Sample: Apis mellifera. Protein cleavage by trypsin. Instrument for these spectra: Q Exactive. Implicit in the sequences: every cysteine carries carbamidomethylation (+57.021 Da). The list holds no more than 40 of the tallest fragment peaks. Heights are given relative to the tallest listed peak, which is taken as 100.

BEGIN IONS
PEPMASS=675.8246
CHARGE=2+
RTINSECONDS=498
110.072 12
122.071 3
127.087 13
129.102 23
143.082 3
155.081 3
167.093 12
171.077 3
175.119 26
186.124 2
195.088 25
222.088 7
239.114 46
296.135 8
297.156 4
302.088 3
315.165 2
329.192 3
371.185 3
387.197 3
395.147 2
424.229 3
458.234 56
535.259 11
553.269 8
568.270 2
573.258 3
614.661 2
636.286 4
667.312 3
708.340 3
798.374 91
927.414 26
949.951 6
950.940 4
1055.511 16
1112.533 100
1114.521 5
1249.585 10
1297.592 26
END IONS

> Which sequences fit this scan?
THGKEPQDAPDR
Match probability: 0.99

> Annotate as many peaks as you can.
175.119 y1 +R | 387.197 y3 +PD | 458.234 y4 +A | 573.258 y5 +D | 798.374 y7 +PQ | 927.414 y8 +E | 1055.511 y9 +K | 1112.533 y10 +G | 1249.585 y11 +H | 239.114 b2 +TH | 296.135 b3 +G | 424.229 b4 +K | 553.269 b5 +E | 535.259 b5-H2O | 667.312 parent-NH3²⁺ | 167.093 int(HG-CO) | 186.124 int(GK) | 195.088 int(HG) | 297.156 int(GKE-H2O) | 315.165 int(GKE) | 110.072 imm H

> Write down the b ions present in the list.
b2, b3, b4 and b5.

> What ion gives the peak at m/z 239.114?
Ion: b2. m/z: 239.114. Corresponds to the first 2 residues (TH), charge 1+.

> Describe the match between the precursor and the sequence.
m/z (calc) = 675.8235; error = +1.7 ppm.

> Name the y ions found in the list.
y1, y3, y4, y5, y7, y8, y9, y10 and y11.